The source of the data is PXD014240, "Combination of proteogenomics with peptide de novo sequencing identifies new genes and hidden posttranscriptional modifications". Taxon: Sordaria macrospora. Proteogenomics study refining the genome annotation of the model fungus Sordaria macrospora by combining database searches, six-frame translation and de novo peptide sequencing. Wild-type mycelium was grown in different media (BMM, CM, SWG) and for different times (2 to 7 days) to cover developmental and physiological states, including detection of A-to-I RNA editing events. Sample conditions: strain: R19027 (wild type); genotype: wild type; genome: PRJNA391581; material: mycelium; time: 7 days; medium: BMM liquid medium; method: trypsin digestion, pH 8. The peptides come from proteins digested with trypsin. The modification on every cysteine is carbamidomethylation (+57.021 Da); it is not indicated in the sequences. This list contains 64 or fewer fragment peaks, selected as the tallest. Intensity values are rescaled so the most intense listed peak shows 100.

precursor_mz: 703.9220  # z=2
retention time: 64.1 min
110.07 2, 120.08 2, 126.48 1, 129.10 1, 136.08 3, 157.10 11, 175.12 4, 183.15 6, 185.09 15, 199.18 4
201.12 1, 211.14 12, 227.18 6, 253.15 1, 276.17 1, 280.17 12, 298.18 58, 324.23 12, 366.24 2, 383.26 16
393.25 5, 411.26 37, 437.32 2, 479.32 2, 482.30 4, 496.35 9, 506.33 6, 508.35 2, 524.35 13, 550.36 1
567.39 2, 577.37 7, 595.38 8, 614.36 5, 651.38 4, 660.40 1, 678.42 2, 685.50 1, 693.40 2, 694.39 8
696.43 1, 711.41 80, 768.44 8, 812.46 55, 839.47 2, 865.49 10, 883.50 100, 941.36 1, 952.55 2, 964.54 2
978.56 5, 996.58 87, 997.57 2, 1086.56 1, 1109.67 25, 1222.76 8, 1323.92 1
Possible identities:
* SPLLLATPPQITR, 0.99
Mods: none
Elemental formula: C64H111N17O18
Mass error: +0.1 ppm
Intensity explained: 93%
Cleavages seen: 10 of 12
Source protein: Peroxin/Ferlin domain-containing protein (SMACR_12096, A0A8S9A2A7)
Protein positions: 74-86
Residues the ladder does not order: P9-I11
Fragment matches:
110.07 2 [?], 120.08 2 [?], 126.48 1 [?], 129.10 1 [?], 136.08 3 [?], 157.10 11 [a_2], 175.12 4 [y_1], 183.15 6 [int(PL-CO)], 185.09 15 [b_2], 199.18 4 [int(LL-CO)]
201.12 1 [?], 211.14 12 [int(PL)], 227.18 6 [int(LL)], 253.15 1 [?], 276.17 1 [y_2], 280.17 12 [b_3-H2O], 298.18 58 [b_3], 324.23 12 [int(PLL)], 366.24 2 [?], 383.26 16 [a_4]
393.25 5 [b_4-H2O], 411.26 37 [b_4], 437.32 2 [?], 479.32 2 [?], 482.30 4 [?], 496.35 9 [a_5], 506.33 6 [b_5-H2O], 508.35 2 [int(PLLLA)], 524.35 13 [b_5], 550.36 1 [?]
567.39 2 [a_6], 577.37 7 [b_6-H2O], 595.38 8 [b_6], 614.36 5 [y_5], 651.38 4 [?], 660.40 1 [y_12++], 678.42 2 [b_7-H2O], 685.50 1 [?], 693.40 2 [y_6-H2O], 694.39 8 [y_6-NH3]
696.43 1 [b_7], 711.41 80 [y_6], 768.44 8 [?], 812.46 55 [y_7], 839.47 2 [?], 865.49 10 [y_8-H2O], 883.50 100 [y_8], 941.36 1 [?], 952.55 2 [?], 964.54 2 [?]
978.56 5 [?], 996.58 87 [y_9], 997.57 2 [?], 1086.56 1 [?], 1109.67 25 [y_10], 1222.76 8 [y_11], 1323.92 1 [?]